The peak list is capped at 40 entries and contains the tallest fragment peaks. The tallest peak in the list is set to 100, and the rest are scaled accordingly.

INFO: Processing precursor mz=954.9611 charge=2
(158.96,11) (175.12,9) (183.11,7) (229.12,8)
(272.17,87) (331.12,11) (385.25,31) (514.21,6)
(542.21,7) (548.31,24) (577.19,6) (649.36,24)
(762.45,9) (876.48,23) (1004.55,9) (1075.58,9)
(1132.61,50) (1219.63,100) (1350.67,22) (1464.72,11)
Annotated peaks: 175.12 (y1 +R); 272.17 (y2 +P); 385.25 (y3 +I); 548.31 (y4 +Y); 649.36 (y5 +T); 762.45 (y6 +L); 876.48 (y7 +N); 1004.55 (y8 +Q); 1075.58 (y9 +A); 1132.61 (y10 +G); 1219.63 (y11 +S); 1350.67 (y12 +M); 1464.72 (y13 +N); 229.12 (b2 +ID); 542.21 (b5-NH3); 331.12 (TDN internal)
Proposed peptides:
- IDTDNMSGAQNLTYIPR - confident, 99%
Mods: none | Molecular formula: C80H129N23O29S | Calculated monoisotopic mass: 1907.9047 Da | Bonds covered: 14 of 16 | Source protein: Transcription initiation factor IIB (SUA7, P29055) | Location: 225-241 | Species: Saccharomyces cerevisiae | Observed mass: 1907.908 Da | Residues whose order the peaks leave open: I1-D2, T3-D4

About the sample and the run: The origin of the sample is Saccharomyces cerevisiae. Yeast grown in YPD to mid-log phase and lysed by cryogrinding with NEM. Lysate was native or urea-denatured, then pulled down with OtUBD or control resin and eluted with glycine pH 2.5. Proteins were MMTS-alkylated, trypsin-digested and analysed by LC-MS/MS on a Q Exactive. Conditions of this sample: material: whole cell lysate, affinity pulldown eluate; medium: YPD; time: mid-exponential phase. The protein sample was treated with trypsin for digestion. Data acquired on Q Exactive.